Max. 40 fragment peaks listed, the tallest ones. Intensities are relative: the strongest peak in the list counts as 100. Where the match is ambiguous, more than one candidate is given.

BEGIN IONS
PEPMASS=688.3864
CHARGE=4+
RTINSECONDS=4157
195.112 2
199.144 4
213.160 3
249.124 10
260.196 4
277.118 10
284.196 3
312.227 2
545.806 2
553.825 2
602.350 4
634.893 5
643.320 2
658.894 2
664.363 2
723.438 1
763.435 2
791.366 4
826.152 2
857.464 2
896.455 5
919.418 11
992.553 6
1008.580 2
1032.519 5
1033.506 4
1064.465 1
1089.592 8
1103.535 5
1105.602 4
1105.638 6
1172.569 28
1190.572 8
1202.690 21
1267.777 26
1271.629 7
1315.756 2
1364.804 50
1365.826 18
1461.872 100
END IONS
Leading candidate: FELTYHGALASVPPPSTRPLTAALIK, probability 90%
Precursor error: -0.1 ppm | Share of listed intensity explained: 70% | Cleavages seen: 10 of 25 | Protein: D-3-phosphoglycerate dehydrogenase (SMACR_03452, A0A8S8ZXM4) | Location: 420-445 | Taxon: Sordaria macrospora
Ion assignments: PP internal (195.112), a2 (249.124), y2 (260.196), b2 (277.118), b6 (791.366), b8 (919.418), b9 (1032.519), b10 (1103.535), b11-H2O (1172.569), b11 (1190.572), y12 (1267.777), b12-H2O (1271.629), y13 (1364.804), y14 (1461.872)

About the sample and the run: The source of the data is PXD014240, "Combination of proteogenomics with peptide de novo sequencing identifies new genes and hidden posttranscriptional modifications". Sample: Sordaria macrospora. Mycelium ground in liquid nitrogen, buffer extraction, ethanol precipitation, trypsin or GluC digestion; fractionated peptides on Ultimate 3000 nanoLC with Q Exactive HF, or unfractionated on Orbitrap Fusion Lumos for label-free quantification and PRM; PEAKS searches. Recorded for this sample: strain: R19027 (wild type); genotype: wild type; genome: PRJNA391581; material: mycelium; time: 7 days; medium: BMM liquid medium; method: trypsin digestion, pH 8. Proteins were digested with trypsin.